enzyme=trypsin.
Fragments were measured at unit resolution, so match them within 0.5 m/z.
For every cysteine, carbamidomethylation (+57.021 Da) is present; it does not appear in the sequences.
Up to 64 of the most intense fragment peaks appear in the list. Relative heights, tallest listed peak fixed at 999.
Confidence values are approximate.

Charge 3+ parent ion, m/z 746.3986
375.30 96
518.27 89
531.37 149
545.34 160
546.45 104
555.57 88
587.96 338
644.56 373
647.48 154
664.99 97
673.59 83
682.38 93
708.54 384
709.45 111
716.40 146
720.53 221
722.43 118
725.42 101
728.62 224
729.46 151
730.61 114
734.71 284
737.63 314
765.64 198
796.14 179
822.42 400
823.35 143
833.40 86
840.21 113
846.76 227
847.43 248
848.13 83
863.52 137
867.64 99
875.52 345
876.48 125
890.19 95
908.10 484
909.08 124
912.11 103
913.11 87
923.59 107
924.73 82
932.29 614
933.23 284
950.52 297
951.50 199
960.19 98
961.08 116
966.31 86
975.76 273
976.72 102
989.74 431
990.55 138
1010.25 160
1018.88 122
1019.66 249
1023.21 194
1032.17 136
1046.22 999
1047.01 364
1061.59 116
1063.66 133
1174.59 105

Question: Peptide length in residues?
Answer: The peptide has 20 residues.

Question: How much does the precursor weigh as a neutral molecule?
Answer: Computed: 2236.174 Da. Method: (m/z − 1.00728) × 3.

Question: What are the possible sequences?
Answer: GVENIGKYEALLQNYGLDIK
Posterior probability: 0.99

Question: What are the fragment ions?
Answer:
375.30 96 y3
518.27 89 none
531.37 149 b10^2+
545.34 160 y5
546.45 104 none
555.57 88 none
587.96 338 b11^2+
644.56 373 b12^2+
647.48 154 none
664.99 97 none
673.59 83 none
682.38 93 none
708.54 384 y6 or b13^2+
709.45 111 none
716.40 146 none
720.53 221 none
722.43 118 none
725.42 101 none
728.62 224 none
729.46 151 none
730.61 114 none
734.71 284 none
737.63 314 none
765.64 198 b14^2+
796.14 179 none
822.42 400 y7
823.35 143 y7 M+1
833.40 86 none
840.21 113 none
846.76 227 none
847.43 248 none
848.13 83 none
863.52 137 none
867.64 99 none
875.52 345 b16^2+
876.48 125 none
890.19 95 none
908.10 484 none
909.08 124 none
912.11 103 none
913.11 87 none
923.59 107 none
924.73 82 none
932.29 614 b17^2+
933.23 284 none
950.52 297 y8
951.50 199 y8 M+1
960.19 98 none
961.08 116 none
966.31 86 none
975.76 273 none
976.72 102 none
989.74 431 b18^2+
990.55 138 none
1010.25 160 none
1018.88 122 none
1019.66 249 none
1023.21 194 none
1032.17 136 none
1046.22 999 b19^2+
1047.01 364 none
1061.59 116 b10
1063.66 133 y9
1174.59 105 b11

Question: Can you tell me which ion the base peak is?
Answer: m/z 1046.22 is due to b19^2+, that is, the first 19 residues (GVENIGKYEALLQNYGLDI), charge 2+.